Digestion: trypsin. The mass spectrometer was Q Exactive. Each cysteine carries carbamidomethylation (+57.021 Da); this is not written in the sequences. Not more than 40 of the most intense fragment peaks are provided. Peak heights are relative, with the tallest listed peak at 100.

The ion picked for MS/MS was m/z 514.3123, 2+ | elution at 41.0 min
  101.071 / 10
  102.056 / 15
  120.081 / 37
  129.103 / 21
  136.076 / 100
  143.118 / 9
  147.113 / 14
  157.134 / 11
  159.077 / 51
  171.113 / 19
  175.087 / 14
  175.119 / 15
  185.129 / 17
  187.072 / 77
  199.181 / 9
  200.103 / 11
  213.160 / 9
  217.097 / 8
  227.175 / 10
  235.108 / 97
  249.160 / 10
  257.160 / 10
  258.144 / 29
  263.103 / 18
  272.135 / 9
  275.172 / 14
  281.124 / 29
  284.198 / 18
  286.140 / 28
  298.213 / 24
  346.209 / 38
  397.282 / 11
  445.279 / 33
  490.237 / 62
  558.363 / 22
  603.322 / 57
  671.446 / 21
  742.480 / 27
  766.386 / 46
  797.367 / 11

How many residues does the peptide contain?
The peptide has 10 residues.

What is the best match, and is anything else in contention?
1) GEVALIVAQK (confidence 0.99)

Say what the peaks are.
147.113 (y1); 275.172 (y2); 346.209 (y3); 445.279 (y4); 558.363 (y5); 671.446 (y6); 742.480 (y7); 187.072 (b2); 286.140 (b3); 129.103 (y1-H2O); 257.160 (y2-H2O); 159.077 (a2); 258.144 (a3); 284.198 (internal VAL); 298.213 (internal ALI); 397.282 (internal VALI); 101.071 (immonium Q); 102.056 (immonium E)

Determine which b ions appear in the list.
b2 and b3.